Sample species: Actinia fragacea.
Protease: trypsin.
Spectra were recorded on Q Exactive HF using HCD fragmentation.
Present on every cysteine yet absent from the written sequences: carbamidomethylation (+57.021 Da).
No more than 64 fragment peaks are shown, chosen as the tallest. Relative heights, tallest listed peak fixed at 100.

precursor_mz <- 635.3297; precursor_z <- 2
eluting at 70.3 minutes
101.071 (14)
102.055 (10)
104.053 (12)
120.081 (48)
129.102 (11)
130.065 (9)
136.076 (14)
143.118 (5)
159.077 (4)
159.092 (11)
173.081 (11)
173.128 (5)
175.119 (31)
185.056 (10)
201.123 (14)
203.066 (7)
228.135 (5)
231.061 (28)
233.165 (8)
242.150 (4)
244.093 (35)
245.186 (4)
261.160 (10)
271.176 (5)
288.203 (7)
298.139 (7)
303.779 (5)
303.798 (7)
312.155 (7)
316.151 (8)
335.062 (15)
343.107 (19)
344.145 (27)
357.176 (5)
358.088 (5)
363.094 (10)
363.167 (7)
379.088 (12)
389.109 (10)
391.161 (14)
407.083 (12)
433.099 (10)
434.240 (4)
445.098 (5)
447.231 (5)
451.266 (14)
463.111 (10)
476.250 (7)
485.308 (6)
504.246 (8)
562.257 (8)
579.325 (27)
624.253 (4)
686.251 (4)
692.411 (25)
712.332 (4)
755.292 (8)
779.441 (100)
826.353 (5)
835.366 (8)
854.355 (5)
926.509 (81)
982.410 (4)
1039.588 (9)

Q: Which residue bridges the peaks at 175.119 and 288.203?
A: The gap comes to 113.084. The residue that fits is leucine or isoleucine (L/I), residue mass 113.084.

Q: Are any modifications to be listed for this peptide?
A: No, none to report.

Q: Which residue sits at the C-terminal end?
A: Arginine (R)

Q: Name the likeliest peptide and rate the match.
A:
#1 DDLFSLQYIR [99%]

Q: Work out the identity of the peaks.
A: 101.071 -> Q immonium, 120.081 -> F immonium, 136.076 -> Y immonium, 173.128 -> int SL-CO, 175.119 -> y1, 201.123 -> int SL, 203.066 -> a2, 231.061 -> b2, 233.165 -> int LF-CO, 242.150 -> int LQ, 261.160 -> int LF, 271.176 -> y2-NH3, 288.203 -> y2, 316.151 -> a3, 344.145 -> b3, 434.240 -> y3-NH3, 451.266 -> y3, 476.250 -> int FSLQ, 579.325 -> y4, 692.411 -> y5, 779.441 -> y6, 926.509 -> y7, 1039.588 -> y8

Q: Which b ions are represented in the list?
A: b2 and b3.

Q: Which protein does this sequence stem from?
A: NudC domain-containing protein 1 (LOC116296445, A0A6P8I5Q9, Actinia tenebrosa), residues 45 to 54.

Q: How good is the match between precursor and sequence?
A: Against the calculated m/z of 635.3273, the error is +3.7 ppm.

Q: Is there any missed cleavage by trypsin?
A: No site was missed.